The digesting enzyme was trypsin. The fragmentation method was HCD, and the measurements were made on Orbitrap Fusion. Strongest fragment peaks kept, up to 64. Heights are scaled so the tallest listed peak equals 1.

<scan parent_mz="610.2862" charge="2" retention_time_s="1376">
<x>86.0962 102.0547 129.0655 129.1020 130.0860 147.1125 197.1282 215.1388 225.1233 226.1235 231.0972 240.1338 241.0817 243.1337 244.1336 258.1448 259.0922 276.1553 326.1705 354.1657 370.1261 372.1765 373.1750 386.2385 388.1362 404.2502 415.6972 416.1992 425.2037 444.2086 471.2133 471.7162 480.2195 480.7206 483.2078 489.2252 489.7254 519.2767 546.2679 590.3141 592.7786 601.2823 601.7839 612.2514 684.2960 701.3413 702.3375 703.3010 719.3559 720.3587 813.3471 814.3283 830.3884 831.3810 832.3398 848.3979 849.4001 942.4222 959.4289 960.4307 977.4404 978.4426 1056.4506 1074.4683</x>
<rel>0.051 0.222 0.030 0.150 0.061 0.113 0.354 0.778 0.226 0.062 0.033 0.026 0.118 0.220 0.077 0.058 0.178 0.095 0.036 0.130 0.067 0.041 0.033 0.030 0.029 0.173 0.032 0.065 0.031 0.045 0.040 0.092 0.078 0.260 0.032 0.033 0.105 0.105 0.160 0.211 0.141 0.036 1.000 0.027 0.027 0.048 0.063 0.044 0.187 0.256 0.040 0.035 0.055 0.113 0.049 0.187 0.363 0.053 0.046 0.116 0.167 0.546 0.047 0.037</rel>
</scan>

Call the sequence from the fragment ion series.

The neutral mass calculated from the precursor m/z 610.2862 and charge 2+ is 1218.558 Da.

Reading from the C-terminal end, the y series starts at water plus a proton (19.018):
y1 147.1125: +128.0947 = K
y2 276.1553: +129.0428 = E
y3 404.2502: +128.0949 = K
y4 519.2767: +115.0265 = D
y5 590.3141: +71.0374 = A
y6 719.3559: +129.0418 = E
y7 848.3979: +129.0420 = E
y8 977.4404: +129.0425 = E
From the last y ion to the intact peptide (MH+): 242.12 = tentatively E + L/I, or K + N, order unknown

Start at 1.007 (a proton) and follow the b series from the N-terminus:
b2 243.1337: +242.1264 = tentatively E + L/I, or K + N, order unknown
b3 372.1765: +129.0428 = E

Partial sequence: {242.1264}EEEADKEK.

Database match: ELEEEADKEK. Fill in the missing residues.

- EL: calculated 242.127, observed 242.1264
Calculated mass 1218.562 Da; observed 1218.558 Da.

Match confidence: near certain
What each peak is:
86.0962,imm L/I
102.0547,a1
129.1020,y1-18
130.0860,y1-17
147.1125,y1
215.1388,a2
225.1233,b2-18
231.0972,int EE-28
241.0817,int EE-18
243.1337,b2
258.1448,y2-18
259.0922,int EE
276.1553,y2
354.1657,b3-18
370.1261,int EEE-18
372.1765,b3
386.2385,y3-18
388.1362,int EEE
404.2502,y3
415.6972,y7-18^2
444.2086,int EADK
480.2195,y8-18^2
483.2078,b4-18
489.2252,y8^2
519.2767,y4
590.3141,y5
601.2823,parent-18^2
612.2514,b5-18
701.3413,y6-18
719.3559,y6
830.3884,y7-18
848.3979,y7
959.4289,y8-18
977.4404,y8